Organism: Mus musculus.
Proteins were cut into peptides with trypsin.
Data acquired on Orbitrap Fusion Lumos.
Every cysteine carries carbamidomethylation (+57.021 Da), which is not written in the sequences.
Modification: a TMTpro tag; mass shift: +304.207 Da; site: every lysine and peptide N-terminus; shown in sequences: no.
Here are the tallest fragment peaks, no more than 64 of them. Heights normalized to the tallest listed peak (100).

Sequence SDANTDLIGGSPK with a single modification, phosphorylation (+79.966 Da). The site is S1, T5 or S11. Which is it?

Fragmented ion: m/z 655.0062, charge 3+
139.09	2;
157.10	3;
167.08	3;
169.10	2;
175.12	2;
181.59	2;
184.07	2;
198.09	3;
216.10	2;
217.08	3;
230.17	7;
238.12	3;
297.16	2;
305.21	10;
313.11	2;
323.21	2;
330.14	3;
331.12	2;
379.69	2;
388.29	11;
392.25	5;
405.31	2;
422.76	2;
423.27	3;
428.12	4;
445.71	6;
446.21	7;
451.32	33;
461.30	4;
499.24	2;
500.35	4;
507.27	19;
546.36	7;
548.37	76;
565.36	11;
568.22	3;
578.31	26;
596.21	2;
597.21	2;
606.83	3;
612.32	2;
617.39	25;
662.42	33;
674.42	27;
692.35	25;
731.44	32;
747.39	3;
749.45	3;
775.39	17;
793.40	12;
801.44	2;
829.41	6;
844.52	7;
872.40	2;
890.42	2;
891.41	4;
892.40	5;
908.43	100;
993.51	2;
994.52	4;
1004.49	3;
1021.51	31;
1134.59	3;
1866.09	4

S11 carries the modification: SDANTDLIGGS(+79.97)PK. Compatible with b5 at 793.40, b6 at 908.43 and b7 at 1021.51: S11. Not compatible: T5. S11 fits b3 at 578.31, b6 at 908.43 and b7 at 1021.51; the alternative, S1, fails to.

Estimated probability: 99%
Labelled peaks: 451.32 y1, 548.37 y2, 829.41 y5, 392.25 b1, 507.27 b2, 578.31 b3, 692.35 b4, 793.40 b5, 908.43 b6, 1021.51 b7, 1134.59 b8, 617.39 y3-H3PO4, 674.42 y4-H3PO4, 731.44 y5-H3PO4, 844.52 y6-H3PO4, 422.76 y6-H3PO4^2+, 775.39 b5-H2O, 890.42 b6-H2O, 891.41 b6-NH3, 1004.49 b7-NH3, 993.51 a7, 198.09 internal NT-H2O, 216.10 internal NT, 217.08 internal TD, 313.11 internal NTD-H2O, 331.12 internal NTD, 305.21 intact tag, 892.40 b6-NH3 13C